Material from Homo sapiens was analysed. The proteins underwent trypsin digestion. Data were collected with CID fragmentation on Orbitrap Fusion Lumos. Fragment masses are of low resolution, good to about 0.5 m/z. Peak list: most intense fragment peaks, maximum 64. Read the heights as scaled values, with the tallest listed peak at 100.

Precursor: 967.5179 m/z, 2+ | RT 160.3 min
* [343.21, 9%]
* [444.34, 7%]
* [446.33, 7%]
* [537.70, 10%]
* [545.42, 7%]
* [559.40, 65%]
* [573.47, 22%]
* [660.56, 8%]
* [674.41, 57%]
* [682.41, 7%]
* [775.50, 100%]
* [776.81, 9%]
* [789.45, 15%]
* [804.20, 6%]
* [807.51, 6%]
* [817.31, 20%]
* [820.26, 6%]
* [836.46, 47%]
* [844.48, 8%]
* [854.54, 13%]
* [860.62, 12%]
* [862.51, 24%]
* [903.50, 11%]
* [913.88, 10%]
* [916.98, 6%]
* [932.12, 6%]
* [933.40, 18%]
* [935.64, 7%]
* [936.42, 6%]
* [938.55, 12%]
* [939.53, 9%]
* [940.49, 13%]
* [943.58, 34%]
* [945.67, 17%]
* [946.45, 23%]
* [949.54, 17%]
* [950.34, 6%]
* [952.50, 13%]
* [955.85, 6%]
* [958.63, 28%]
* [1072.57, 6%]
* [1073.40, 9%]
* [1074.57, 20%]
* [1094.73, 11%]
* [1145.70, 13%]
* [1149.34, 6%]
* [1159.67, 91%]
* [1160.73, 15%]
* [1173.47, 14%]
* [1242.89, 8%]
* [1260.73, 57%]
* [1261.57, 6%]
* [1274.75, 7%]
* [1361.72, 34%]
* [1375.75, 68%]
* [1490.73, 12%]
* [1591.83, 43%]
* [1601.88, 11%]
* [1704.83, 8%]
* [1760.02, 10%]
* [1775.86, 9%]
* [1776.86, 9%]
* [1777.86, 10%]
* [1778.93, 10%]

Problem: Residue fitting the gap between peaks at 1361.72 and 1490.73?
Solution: The gap comes to 129.01. The residue that fits is glutamate (E), residue mass 129.04.

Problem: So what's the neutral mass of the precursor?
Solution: First m/z − 1.00728, then × 2: 1933.021 Da.

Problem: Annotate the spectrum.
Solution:
- b1, 343.21
- b2, 444.34
- y4, 446.33
- a3, 545.42
- y5, 559.40
- b3, 573.47
- b4, 660.56
- y6, 674.41
- b5, 775.50
- y7, 789.45
- b6-H2O, 844.48
- y8, 860.62
- b6, 862.51
- b7-H2O, 943.58
- precursor-H2O++, 958.63
- y10, 1072.57
- b8, 1074.57
- b9, 1145.70
- y11, 1159.67
- y11 M+1, 1160.73
- b10, 1260.73
- b10 M+1, 1261.57
- y12, 1274.75
- y13, 1361.72
- b11, 1375.75
- y14, 1490.73
- y15, 1591.83
- b13, 1601.88
- b15, 1760.02

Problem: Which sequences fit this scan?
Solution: (tmt)-LTESDSVLADDILASR
Probability correct: 0.99

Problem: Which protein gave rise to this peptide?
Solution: Serine/threonine-protein kinase LMTK2 (LMTK2, Q8IWU2), residues 896 to 911.